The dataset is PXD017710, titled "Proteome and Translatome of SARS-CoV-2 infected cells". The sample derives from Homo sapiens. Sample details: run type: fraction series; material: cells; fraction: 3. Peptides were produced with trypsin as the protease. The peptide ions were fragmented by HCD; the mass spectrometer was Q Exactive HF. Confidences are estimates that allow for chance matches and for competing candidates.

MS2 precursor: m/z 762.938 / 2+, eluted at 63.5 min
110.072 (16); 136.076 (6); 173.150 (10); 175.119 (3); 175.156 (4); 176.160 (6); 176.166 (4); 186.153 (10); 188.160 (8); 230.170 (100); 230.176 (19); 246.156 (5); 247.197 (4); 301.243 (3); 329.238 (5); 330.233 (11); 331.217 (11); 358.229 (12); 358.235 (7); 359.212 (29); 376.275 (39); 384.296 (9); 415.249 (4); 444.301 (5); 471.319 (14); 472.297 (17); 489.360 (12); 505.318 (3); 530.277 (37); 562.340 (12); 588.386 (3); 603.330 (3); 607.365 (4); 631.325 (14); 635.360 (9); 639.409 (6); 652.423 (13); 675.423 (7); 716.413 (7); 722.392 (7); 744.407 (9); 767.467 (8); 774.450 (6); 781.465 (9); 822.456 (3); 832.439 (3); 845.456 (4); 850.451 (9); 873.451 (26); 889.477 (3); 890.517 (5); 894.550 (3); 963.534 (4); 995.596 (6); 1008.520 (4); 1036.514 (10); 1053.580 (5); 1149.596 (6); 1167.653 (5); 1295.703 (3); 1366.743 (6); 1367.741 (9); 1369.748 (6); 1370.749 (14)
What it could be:
1. [TMT6plex]-QGDTIEYLK[TMT6plex] - confident, 99%
PTMs: a TMT 6/10/11-plex tag on the N-terminus and a TMT 6/10/11-plex tag on K9; Elemental formula: C63[13C]8H115N13[15N]2O21; Theoretical neutral mass: 1523.8601 Da; Intensity explained: 51%; Bond coverage: 8 of 8; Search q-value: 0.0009; Source protein: Transmembrane protein 192 (TMEM192, Q8IY95); Species: Homo sapiens; Residues the ladder does not order: none
Annotated peaks: 136.08 immonium Y, 230.17 tag ion, 330.23 a1, 358.23 b1, 376.28 y1, 415.25 b2, 489.36 y2, 530.28 b3, 603.33 a4, 631.33 b4, 652.42 y3, 716.41 a5, 744.41 b5, 781.47 y4, 845.46 a6, 873.45 b6, 894.55 y5, 995.60 y6, 1008.52 a7, 1036.51 b7, 1149.60 b8, 1167.65 y8